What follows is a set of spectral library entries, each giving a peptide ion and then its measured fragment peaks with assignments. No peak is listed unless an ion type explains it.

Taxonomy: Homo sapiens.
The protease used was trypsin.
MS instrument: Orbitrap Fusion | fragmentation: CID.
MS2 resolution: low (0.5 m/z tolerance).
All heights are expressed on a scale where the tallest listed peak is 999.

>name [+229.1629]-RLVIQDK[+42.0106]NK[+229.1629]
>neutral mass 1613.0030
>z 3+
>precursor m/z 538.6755
{376.24, 157} (y1)
{420.26, 76} (b5^2)
{477.94, 999} (b6^2)
{490.26, 196} (y2)
{491.31, 39} (y2 13C)
{532.88, 335} (prec-18^3)
{563.01, 88} (b7^2)
{581.37, 80} (b3-17)
{598.26, 38} (b3)
{619.89, 120} (b8^2)
{660.38, 433} (y3)
{661.55, 63} (y3 13C)
{711.58, 38} (b4)
{775.38, 101} (y4)
{954.47, 49} (b6)
//
Reliability: near certain, 99%

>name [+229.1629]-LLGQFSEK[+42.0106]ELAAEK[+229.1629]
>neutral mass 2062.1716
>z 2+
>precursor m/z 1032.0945
{315.24, 172} (a1)
{343.28, 372} (b1)
{376.34, 740} (y1)
{377.47, 196} (y1 13C)
{456.34, 553} (b2)
{505.37, 532} (y2)
{513.30, 287} (b3)
{576.28, 754} (y3)
{613.40, 216} (a4)
{641.40, 833} (b4)
{642.44, 405} (b4 13C)
{647.39, 866} (y4)
{648.35, 362} (y4 13C)
{760.42, 999} (y5)
{761.56, 585} (y5 13C)
{788.47, 716} (b5)
{789.54, 354} (b5 13C)
{875.42, 277} (b6)
{889.44, 480} (y6)
{1004.46, 374} (b7)
{1059.64, 499} (y7)
{1060.55, 346} (y7 13C)
{1174.55, 263} (b8)
{1188.60, 257} (y8)
{1275.68, 671} (y9)
{1303.69, 526} (b9)
{1416.85, 374} (b10)
{1422.77, 375} (y10)
{1487.96, 391} (b11)
{1607.89, 330} (y12)
{1688.01, 242} (b13)
{1721.03, 230} (y13)
//
Reliability: near certain, 99%